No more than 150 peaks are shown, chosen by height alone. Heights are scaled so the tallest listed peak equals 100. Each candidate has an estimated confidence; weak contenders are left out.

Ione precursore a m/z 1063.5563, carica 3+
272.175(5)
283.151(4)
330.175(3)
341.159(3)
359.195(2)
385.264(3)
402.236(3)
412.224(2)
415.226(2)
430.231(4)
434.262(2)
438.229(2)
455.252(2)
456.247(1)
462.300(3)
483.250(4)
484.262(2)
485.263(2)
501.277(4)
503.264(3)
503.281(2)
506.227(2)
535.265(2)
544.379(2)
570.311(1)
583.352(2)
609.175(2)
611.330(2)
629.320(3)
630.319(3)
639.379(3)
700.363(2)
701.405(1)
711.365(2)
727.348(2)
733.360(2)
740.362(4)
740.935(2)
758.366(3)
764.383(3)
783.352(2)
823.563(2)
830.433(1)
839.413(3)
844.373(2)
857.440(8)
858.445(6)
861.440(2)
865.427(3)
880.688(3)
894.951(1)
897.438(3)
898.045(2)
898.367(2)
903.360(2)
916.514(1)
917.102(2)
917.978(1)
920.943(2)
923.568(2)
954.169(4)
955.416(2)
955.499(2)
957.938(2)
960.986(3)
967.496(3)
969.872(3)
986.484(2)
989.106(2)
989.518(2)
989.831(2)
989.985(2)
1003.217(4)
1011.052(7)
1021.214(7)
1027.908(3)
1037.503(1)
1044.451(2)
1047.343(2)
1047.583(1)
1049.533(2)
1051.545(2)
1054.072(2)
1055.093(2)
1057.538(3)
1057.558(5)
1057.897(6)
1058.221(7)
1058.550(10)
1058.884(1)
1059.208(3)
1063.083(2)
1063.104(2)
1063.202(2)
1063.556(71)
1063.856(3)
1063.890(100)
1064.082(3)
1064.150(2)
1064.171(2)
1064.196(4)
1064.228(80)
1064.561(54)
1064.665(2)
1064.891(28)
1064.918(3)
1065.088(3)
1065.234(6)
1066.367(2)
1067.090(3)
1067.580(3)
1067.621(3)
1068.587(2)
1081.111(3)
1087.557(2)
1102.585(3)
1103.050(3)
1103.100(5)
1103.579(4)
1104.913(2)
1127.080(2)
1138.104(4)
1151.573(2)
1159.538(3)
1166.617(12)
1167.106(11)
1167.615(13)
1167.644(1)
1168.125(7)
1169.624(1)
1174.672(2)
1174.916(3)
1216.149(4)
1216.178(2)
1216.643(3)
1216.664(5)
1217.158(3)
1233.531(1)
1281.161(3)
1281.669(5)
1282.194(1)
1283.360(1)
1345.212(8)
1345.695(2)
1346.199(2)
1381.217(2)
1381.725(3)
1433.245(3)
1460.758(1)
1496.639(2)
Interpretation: AGSLTAQEVGAALVSLLAEAEAEAARPGAPDPR
Match confidence: 0.90
Lower-ranked matches: none in contention
Calculated monoisotopic mass: 3187.6473 Da | Mass error: -0.1 ppm | Bond coverage: 11 of 32 | Source protein: Epiplakin 1 (EPPK1, A0A3Q1LMV9)
Identified fragments:
1063.890,prec^3+ isotope
1063.556,prec^3+
1166.617,y24^2+
857.440,b9
858.445,b9 isotope
1057.897,prec-H2O^3+ isotope
272.175,y2
1057.558,prec-H2O^3+
1216.149,y25^2+
740.362,b8-H2O
430.231,b5
483.250,b6-H2O
501.277,b6
1138.104,y23^2+
629.320,b7
758.366,b8
402.236,a5
960.986,y19^2+
1067.090,y21^2+
839.413,b9-H2O
1216.643,y25^2+ isotope
897.438,b10-NH3
967.496,b11-H2O
630.319,b7 isotope
1102.585,y22^2+
989.518,y10-H2O
359.195,internal-GSLT
412.224,b5-H2O
1169.624,b13

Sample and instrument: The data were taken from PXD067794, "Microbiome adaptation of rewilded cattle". The biological source of the sample is Bos taurus. Sample details: material: feces; setting: rewilded free-ranging herd, forest and coastal foraging; extract: microbial cell protein, in-gel tryptic digest. Proteolysis: trypsin. Source instrument: timsTOF Pro.